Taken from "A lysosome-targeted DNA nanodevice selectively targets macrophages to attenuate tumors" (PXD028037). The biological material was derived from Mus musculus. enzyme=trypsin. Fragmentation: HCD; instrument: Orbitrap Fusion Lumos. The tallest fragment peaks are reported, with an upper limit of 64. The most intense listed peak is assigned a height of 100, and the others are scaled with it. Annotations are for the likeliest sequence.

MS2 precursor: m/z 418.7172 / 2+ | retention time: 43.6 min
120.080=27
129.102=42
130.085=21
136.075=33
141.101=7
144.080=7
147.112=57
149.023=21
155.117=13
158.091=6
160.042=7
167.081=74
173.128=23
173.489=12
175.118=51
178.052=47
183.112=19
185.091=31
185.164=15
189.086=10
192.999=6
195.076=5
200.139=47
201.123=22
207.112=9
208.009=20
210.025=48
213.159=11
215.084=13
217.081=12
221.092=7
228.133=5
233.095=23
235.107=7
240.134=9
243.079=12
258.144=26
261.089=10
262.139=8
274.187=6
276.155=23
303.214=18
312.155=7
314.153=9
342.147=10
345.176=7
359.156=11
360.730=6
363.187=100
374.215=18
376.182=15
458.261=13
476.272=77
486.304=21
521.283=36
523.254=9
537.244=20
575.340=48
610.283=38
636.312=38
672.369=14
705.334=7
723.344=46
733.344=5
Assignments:
  175.12 y1
  723.34 y7
  636.31 y6
  521.28 y5
  120.08 immonium F
  173.13 a2
  201.12 b2
  183.11 b2-H2O
  374.22 y4
  705.33 y7-H2O
  158.09 y1-NH3
Likeliest peptide: LSDFGAAR (prob. 0.95)
PTMs: none
Elemental formula: C36H57N11O12
Theoretical neutral mass: 835.4188 Da
Precursor mass error: +1.2 ppm
Bond coverage: 5 of 7
Source protein: Inhibitor of nuclear factor kappa-B kinase subunit epsilon (Ikbke, Q9R0T8)
Species: Mus musculus